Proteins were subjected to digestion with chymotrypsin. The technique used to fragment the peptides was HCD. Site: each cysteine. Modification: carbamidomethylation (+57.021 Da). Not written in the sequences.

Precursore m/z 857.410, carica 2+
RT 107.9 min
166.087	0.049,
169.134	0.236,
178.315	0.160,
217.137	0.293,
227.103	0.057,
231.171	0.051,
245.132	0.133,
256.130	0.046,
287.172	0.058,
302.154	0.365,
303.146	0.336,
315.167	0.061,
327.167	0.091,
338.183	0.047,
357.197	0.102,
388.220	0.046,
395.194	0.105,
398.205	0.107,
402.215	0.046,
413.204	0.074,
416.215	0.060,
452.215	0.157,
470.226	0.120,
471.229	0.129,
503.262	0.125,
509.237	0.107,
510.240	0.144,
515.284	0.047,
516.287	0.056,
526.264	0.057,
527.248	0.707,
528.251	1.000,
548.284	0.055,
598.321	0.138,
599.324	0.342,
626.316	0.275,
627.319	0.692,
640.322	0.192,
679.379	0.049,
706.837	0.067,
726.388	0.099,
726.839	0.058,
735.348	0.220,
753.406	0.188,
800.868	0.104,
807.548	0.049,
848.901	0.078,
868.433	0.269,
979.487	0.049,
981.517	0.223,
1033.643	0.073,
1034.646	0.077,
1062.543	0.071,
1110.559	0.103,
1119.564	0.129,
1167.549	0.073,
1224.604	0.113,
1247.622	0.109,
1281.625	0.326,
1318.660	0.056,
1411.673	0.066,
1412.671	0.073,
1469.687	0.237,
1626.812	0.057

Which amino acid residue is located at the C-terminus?
Phenylalanine, written F.

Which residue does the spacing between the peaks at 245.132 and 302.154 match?
The observed gap, 57.022, agrees with the residue mass of glycine (G), 57.021.

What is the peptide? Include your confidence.
1. LMGMGNEIDLHTVHF 0.99

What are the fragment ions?
y1 (166.087) | y2 (303.146) | y3 (402.215) | y4 (503.262) | y5 (640.322) | y6 (753.406) | y7 (868.433) | y8 (981.517) | y9 (1110.559) | y10 (1224.604) | y11 (1281.625) | y12 (1412.671) | y12++ (706.837) | y13 (1469.687) | y13++ (735.348) | y14++ (800.868) | b2 (245.132) | b3 (302.154) | b13 (1411.673) | y13-NH3++ (726.839) | a2 (217.137) | p-NH3++ (848.901) | int(HTV) (338.183)